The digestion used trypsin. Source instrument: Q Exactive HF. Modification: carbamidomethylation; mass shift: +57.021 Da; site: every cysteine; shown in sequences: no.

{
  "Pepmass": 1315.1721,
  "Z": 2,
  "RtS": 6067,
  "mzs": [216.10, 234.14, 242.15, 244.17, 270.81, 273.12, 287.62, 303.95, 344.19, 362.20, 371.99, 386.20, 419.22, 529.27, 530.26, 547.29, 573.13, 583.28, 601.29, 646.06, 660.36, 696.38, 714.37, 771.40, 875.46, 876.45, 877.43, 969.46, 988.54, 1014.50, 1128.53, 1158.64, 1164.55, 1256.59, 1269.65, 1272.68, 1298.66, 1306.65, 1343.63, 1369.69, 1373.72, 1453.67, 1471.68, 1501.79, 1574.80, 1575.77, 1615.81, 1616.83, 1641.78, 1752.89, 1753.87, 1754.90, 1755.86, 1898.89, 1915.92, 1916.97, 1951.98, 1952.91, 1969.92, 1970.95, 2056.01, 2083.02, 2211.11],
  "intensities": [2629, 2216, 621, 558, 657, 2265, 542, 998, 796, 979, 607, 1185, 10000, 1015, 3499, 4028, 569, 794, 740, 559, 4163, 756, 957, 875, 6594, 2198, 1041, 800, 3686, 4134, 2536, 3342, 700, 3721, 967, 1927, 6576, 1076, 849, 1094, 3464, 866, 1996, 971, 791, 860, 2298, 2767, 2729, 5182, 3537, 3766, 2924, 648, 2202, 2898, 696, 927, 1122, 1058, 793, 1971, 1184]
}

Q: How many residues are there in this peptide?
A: It contains 24 residues.

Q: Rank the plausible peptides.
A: SQGLSQLYHNQSQGLLSQLQGQSK - confident, 99%

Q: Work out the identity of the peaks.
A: y4 at 419.22; y8 at 875.46; y16 at 1752.89; y6 at 660.36; b9 at 1014.50; y5 at 547.29; b16 at 1754.90; b11 at 1256.59; y9 at 988.54; y5-NH3 at 530.26; y13 at 1373.72; y11 at 1158.64; y15+i at 1616.83; b15 at 1641.78; b2 at 216.10; b10 at 1128.53; y15 at 1615.81; b3 at 273.12; y2 at 234.14; y17 at 1915.92; b13 at 1471.68; b19 at 2083.02; b4 at 386.20; b20 at 2211.11; precursor-NH3(2+) at 1306.65; b8 at 877.43; y5-H2O at 529.27; y3 at 362.20; y14 at 1501.79; y12-NH3 at 1269.65; b7 at 714.37; b18-NH3 at 1952.91; y7-NH3 at 771.40; b13-H2O at 1453.67; b12 at 1343.63; y3-H2O at 344.19; b6-H2O at 583.28; b7-H2O at 696.38; b6 at 601.29; b18-H2O at 1951.98; int(QL) at 242.15

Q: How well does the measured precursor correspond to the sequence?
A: +1.5 ppm, based on a calculated m/z of 1315.1701.